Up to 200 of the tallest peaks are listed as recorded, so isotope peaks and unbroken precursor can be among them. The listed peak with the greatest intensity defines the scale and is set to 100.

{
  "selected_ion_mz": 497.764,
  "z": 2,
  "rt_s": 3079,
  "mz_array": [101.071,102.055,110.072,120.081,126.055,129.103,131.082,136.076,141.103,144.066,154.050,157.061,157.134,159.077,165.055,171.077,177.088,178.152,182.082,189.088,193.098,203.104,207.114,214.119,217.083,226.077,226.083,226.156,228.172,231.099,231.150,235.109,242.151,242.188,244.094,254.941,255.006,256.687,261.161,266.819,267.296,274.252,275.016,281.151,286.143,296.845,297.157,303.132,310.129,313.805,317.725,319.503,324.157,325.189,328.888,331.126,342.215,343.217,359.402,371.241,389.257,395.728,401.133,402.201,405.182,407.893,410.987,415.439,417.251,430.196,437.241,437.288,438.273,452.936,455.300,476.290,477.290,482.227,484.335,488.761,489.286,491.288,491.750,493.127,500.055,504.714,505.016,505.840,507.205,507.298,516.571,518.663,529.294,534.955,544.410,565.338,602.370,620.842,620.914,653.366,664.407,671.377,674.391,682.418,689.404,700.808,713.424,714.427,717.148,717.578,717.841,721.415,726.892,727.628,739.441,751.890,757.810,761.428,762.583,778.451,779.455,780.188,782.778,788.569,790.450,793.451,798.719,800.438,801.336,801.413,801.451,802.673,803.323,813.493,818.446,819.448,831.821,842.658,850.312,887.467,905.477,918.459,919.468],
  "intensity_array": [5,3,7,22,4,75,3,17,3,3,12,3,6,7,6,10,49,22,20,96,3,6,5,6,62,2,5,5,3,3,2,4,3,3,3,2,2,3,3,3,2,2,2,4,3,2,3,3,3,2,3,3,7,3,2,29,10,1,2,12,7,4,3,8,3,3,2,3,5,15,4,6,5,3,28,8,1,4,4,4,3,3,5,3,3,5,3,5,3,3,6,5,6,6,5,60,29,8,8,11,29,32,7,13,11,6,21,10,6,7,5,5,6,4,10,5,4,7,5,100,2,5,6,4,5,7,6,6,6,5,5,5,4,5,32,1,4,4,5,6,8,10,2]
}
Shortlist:
- SENVKLFSA, 99%
Molecular formula: C44H71N11O15
Monoisotopic mass: 993.5131 Da
Cleavages seen: 7 of 8
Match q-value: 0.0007
Source protein: Afadin- and alpha-actinin-binding protein (SSX2IP, Q9Y2D8)
Position in protein: 490-498
Peak assignments:
- y2 +SA, 177.088
- y3 +F, 324.157
- y4 +L, 437.241
- y5 +K, 565.338
- y6 +V, 664.407
- y7 +N, 778.451
- b2 +SE, 217.083
- b3 +N, 331.126
- b4 +V, 430.196
- b6 +KL, 671.377
- b7 +F, 818.446
- b8 +S, 905.477
- y2-H2O, 159.077
- y7-NH3, 761.428
- b6-H2O, 653.366
- b7-H2O, 800.438
- b7-NH3, 801.413
- b8-H2O, 887.467
- a2, 189.088
- a3, 303.132
- a4, 402.201
- a7, 790.450
- p-H2O++, 488.761
- FS-CO internal, 207.114
- NV internal, 214.119
- EN-H2O internal, 226.083
- VK internal, 228.172
- FS internal, 235.109
- KL internal, 242.188
- EN internal, 244.094
- LF internal, 261.161
- NVK internal, 342.215
- KLF internal, 389.257
- NVKL internal, 455.300
- KLFS internal, 476.290
- imm E, 102.055
- imm F, 120.081
- NVK internal isotope, 343.217
- KLFS internal isotope, 477.290
- y7 isotope, 779.455
- b7 isotope, 819.448

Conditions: Source species: Homo sapiens. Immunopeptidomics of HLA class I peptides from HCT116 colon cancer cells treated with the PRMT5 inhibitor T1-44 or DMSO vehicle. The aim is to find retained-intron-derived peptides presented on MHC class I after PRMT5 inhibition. Experimental condition: strain: HCT116; material: colon cancer cells. No enzymatic digestion preceded the measurement of these peptides. Instrument of acquisition: Orbitrap Fusion Lumos.